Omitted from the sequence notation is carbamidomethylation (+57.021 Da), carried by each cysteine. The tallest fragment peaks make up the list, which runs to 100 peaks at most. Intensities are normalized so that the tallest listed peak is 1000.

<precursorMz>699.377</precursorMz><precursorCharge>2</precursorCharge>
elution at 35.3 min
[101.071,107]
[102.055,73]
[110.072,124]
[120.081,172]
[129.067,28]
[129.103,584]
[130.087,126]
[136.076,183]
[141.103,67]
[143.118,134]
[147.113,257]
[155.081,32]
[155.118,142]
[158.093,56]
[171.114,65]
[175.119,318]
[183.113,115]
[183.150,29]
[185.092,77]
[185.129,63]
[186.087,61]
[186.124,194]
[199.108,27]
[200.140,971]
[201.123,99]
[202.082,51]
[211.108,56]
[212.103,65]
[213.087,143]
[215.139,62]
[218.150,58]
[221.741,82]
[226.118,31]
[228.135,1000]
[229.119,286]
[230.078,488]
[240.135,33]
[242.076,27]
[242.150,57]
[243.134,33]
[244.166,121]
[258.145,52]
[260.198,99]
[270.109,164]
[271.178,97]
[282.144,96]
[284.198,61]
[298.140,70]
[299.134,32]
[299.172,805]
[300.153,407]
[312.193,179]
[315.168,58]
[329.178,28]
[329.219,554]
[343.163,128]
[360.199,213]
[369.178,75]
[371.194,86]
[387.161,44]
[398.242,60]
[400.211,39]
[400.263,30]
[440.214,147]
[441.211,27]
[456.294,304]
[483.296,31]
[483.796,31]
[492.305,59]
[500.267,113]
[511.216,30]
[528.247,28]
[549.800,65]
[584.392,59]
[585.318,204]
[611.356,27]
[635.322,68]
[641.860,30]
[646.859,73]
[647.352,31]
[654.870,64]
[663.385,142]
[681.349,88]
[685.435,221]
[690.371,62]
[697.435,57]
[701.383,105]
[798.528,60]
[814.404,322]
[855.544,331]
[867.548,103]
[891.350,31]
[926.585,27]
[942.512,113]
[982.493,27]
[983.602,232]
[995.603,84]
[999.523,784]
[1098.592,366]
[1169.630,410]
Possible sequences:
1. NIAVGKDPLEGQR via the M+1 peak (confidence 90%)
Intensity explained: 50%
Organism: Homo sapiens
Order taken from the database: G5-K6, D7-E10, G11-Q12
Peak annotations: 175.119 y1, 360.199 y3, 814.404 y7, 999.523 y9, 500.267 y9 2+, 1098.592 y10, 549.800 y10 2+, 1169.630 y11, 585.318 y11 2+, 641.860 y12 2+, 228.135 b2, 299.172 b3, 398.242 b4, 158.093 y1-NH3, 982.493 y9-NH3, 211.108 b2-NH3, 282.144 b3-NH3, 200.140 a2, 271.178 a3, 690.371 p-NH3 2+, 143.118 internal-AV-CO, 171.114 internal-AV, 185.092 internal-DP-CO, 185.129 internal-IA, 186.087 internal-GQ, 186.124 internal-GK, 213.087 internal-DP, 215.139 internal-LE-CO, 243.134 internal-LE, 284.198 internal-IAV, 300.153 internal-LEG, 101.071 Q immonium, 102.055 E immonium

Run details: The sample was sourced from Homo sapiens. Conditions of this sample: material: liver tissue; method: LC-MS/MS, Q Exactive HF. Digested with trypsin. Fragmentation type: HCD.